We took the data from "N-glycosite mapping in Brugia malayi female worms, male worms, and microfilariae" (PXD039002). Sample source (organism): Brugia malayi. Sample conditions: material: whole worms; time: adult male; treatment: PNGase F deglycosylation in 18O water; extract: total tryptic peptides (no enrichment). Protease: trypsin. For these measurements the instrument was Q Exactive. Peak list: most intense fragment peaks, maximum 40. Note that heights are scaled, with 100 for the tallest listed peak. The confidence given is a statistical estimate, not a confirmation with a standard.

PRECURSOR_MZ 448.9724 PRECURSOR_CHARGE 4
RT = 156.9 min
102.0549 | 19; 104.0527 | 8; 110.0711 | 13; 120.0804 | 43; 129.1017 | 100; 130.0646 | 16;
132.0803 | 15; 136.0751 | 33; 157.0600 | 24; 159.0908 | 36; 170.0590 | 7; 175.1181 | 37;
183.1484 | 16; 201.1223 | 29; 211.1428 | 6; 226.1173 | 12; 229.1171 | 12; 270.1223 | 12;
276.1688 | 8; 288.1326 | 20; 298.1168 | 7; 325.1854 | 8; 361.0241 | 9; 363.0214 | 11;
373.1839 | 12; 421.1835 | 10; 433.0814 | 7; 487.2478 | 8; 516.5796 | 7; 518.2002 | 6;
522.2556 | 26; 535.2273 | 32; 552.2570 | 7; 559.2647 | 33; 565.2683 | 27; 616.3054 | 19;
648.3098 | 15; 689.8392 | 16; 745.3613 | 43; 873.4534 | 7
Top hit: VEWFKDDKPINMDR
Estimated probability: 0.99
Chemical formula: C80H121N21O24S; Mass error: -0.5 ppm; Share of listed intensity explained: 58%; Bond coverage: 11 of 13; Protein match: non-specific serine/threonine protein kinase (bma-unc-22, A0A0K0JSP5); Location: 6345-6358; Order not fixed by the main ion series: M12-D13
Ion assignments: imm F 120.08 | y6 745.36 | y1 175.12 | imm W 159.09 | y4 535.23 | a2 201.12 | y13^3+ 565.27 | y12^3+ 522.26 | imm E 102.05 | y10^2+ 616.31 | internal PI-CO 183.15 | y11^2+ 689.84 | y5 648.31 | b2 229.12 | y6^2+ 373.18 | y3 421.18 | internal PIN 325.19 | internal KDDK 487.25 | imm M 104.05 | internal FK 276.17 | y9^2+ 552.26 | y7 873.45 | internal PI 211.14 | y4-NH3 518.20